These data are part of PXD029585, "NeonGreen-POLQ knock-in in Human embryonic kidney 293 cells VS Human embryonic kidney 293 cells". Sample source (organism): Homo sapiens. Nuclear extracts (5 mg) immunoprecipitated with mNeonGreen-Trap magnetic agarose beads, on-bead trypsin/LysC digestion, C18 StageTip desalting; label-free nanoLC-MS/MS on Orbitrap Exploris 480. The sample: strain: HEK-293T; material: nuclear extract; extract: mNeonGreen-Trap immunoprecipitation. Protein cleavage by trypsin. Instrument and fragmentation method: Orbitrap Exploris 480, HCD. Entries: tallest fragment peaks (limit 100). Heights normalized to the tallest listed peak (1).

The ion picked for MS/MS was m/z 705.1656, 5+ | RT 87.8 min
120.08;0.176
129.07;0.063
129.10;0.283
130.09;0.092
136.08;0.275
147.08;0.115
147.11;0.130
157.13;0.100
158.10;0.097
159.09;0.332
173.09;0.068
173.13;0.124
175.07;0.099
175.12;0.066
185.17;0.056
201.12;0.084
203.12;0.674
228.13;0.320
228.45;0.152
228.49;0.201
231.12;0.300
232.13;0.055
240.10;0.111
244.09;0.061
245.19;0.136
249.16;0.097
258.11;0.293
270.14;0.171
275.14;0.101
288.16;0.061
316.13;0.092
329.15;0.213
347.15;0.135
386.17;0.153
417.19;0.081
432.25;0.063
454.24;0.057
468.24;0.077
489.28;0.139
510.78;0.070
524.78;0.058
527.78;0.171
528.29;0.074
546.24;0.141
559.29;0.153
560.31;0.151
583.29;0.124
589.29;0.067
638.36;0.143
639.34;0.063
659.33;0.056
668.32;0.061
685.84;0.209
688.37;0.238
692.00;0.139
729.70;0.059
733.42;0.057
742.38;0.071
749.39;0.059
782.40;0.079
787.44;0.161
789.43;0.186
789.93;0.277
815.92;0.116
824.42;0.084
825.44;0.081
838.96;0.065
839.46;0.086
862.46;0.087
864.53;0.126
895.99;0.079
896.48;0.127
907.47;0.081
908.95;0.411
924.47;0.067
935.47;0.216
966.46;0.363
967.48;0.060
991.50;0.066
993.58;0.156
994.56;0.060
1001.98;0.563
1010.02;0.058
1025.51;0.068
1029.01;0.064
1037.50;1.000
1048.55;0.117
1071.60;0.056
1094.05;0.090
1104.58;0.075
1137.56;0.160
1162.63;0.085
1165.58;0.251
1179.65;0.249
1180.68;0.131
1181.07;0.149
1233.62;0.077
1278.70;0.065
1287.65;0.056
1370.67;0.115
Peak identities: 147.11 -> y1 +K | 559.29 -> y4 +PWE | 924.47 -> y7 +HVE | 1025.51 -> y8 +T | 1010.02 -> y16(2+) | 228.13 -> b2 +VQ | 129.10 -> y1-18 | 130.09 -> y1-17 | 120.08 -> F immonium | 136.08 -> Y immonium | 159.09 -> W immonium
Best match: VQLYELKTYHEVVDEIYFKVTHVEPWEK [toss-up, 60%]
Likely interfering peptide: MVWEILHQQLL, 2+, precursor 705.38. Ions: 231.12 -> b2 | 245.19 -> y2 | 546.24 -> b4 | 638.36 -> y5 | 659.33 -> b5 | 864.53 -> y7 | 993.58 -> y8 | 1165.58 -> b9 | 1179.65 -> y9